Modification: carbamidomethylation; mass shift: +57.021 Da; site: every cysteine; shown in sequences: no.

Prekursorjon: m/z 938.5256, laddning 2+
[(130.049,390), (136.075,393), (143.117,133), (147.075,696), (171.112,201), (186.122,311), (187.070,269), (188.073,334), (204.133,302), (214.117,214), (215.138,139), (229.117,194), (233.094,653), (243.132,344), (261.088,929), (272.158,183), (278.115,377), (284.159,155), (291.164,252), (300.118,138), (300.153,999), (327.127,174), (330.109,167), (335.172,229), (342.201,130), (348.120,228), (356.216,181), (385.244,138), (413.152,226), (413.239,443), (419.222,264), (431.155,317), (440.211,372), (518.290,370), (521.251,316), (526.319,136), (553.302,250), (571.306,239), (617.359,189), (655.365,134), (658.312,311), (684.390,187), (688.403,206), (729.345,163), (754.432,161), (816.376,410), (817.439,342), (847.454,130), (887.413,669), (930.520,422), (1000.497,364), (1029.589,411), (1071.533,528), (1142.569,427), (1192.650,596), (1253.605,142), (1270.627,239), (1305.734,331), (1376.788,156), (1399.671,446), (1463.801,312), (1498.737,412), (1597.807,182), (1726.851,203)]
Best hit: DALLSALYVLEAVVQSGK (confidence 99%)
Calculated mass: 1875.0353 Da; Precursor mass error: +0.7 ppm; Share of listed intensity explained: 36%; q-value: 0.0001
Assigned peaks:
[(130.049,390) n/a, (136.075,393) imm Y, (143.117,133) n/a, (147.075,696) n/a, (171.112,201) n/a, (186.122,311) y2-H2O, (187.070,269) b2, (188.073,334) n/a, (204.133,302) y2, (214.117,214) n/a, (215.138,139) n/a, (229.117,194) n/a, (233.094,653) n/a, (243.132,344) n/a, (261.088,929) n/a, (272.158,183) a3, (278.115,377) n/a, (284.159,155) n/a, (291.164,252) y3, (300.118,138) n/a, (300.153,999) b3, (327.127,174) n/a, (330.109,167) n/a, (335.172,229) n/a, (342.201,130) int VLE, (348.120,228) n/a, (356.216,181) n/a, (385.244,138) a4, (413.152,226) n/a, (413.239,443) b4, (419.222,264) y4, (431.155,317) n/a, (440.211,372) n/a, (518.290,370) y5, (521.251,316) n/a, (526.319,136) n/a, (553.302,250) n/a, (571.306,239) b6, (617.359,189) y6, (655.365,134) n/a, (658.312,311) n/a, (684.390,187) b7, (688.403,206) n/a, (729.345,163) n/a, (754.432,161) n/a, (816.376,410) n/a, (817.439,342) y8, (847.454,130) b8, (887.413,669) n/a, (930.520,422) y9, (1000.497,364) n/a, (1029.589,411) y10, (1071.533,528) n/a, (1142.569,427) n/a, (1192.650,596) y11, (1253.605,142) n/a, (1270.627,239) n/a, (1305.734,331) y12, (1376.788,156) n/a, (1399.671,446) n/a, (1463.801,312) y14, (1498.737,412) n/a, (1597.807,182) n/a, (1726.851,203) n/a]

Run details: The proteins underwent trypsin digestion. The measurements used Q Exactive as the mass spectrometer and HCD for fragmentation.